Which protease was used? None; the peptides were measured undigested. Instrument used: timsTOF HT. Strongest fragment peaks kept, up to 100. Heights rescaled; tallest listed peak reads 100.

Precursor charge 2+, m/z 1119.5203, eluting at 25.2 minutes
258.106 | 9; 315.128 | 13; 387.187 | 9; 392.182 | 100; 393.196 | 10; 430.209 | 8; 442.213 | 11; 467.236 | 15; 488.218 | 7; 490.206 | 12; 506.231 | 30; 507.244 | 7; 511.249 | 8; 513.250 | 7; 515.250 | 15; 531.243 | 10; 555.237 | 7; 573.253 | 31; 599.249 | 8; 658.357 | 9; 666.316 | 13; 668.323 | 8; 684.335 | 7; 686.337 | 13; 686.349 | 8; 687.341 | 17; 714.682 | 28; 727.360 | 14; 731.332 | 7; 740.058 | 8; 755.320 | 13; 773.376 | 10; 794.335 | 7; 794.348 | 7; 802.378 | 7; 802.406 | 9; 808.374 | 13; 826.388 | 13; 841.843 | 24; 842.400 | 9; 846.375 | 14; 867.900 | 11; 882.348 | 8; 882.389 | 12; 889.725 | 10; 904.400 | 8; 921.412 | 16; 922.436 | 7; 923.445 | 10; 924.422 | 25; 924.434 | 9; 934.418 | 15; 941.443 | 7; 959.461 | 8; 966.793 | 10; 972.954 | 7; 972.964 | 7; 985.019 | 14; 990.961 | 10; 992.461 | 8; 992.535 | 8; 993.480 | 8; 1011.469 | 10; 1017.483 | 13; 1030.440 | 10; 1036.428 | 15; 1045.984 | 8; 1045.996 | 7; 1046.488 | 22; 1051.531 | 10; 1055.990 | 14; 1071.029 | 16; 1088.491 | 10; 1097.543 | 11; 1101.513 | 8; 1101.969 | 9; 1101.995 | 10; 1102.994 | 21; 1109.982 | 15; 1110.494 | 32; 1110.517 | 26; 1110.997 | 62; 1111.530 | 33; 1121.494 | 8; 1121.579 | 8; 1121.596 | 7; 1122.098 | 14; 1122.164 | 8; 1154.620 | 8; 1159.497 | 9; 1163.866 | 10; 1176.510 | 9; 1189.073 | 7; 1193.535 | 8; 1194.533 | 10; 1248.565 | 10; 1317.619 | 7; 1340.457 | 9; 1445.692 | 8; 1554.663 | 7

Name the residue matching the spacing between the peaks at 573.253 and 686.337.
Spacing 113.084 -> leucine or isoleucine (L/I), residue mass 113.084.

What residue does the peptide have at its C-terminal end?
E (glutamate).

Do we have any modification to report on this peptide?
No, none to report.

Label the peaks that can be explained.
b3 = 258.11, internal GEIS = 387.19, y3 = 392.18, y4-H2O = 488.22, y4 = 506.23, b6-H2O = 555.24, b6 = 573.25, b7-H2O = 668.32, b7 = 686.34, b8 = 773.38, b18²⁺ = 802.38, b9-H2O = 826.39, y18-NH3²⁺ = 882.39, y8-NH3 = 904.40, y19²⁺ = 934.42, y20²⁺ = 990.96, y9 = 992.46, b22²⁺ = 1045.98, y21-H2O²⁺ = 1046.49, parent-H2O²⁺ = 1110.52, parent-NH3²⁺ = 1111.00, y12-NH3 = 1176.51, y12 = 1193.54, y12+i = 1194.53, b16 = 1445.69

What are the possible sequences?
AGEISDLSANSGGSAKGTENPFE (confidence 0.99)